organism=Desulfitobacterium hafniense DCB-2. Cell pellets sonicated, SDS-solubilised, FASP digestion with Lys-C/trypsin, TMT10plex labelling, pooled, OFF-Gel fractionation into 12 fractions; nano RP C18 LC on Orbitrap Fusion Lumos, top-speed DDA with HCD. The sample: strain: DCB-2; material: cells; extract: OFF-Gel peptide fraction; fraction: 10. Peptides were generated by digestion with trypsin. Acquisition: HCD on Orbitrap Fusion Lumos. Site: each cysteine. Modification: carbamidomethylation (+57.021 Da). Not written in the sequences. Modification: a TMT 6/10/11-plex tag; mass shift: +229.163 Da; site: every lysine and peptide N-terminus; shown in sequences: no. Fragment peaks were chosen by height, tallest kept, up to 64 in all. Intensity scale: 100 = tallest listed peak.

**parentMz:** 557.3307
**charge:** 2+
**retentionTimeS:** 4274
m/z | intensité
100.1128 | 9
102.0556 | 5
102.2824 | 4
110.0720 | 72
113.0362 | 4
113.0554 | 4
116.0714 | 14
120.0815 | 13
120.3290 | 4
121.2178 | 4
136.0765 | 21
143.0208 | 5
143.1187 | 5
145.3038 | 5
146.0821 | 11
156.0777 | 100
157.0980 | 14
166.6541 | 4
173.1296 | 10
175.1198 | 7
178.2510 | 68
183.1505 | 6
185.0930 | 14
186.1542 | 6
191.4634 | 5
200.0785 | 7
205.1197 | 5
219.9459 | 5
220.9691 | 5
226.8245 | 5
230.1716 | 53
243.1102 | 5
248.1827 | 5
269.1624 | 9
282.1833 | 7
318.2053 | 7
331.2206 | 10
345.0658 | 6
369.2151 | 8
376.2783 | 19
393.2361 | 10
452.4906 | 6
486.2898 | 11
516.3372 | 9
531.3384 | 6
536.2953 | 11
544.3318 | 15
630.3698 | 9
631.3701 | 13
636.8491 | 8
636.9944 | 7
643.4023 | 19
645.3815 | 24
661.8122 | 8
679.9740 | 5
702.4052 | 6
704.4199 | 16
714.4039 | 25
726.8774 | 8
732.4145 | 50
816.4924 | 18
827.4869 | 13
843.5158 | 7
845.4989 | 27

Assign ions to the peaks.
y1 156.08
y2 269.16
b1 331.22
b3 531.34
b4 645.38
b5 732.41
b6 845.50
b5-H2O 714.40
b6-H2O 827.49
a5 704.42
Imm-H 110.07
whole tag 230.17

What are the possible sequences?
TVTNSLIH
Reliability: very high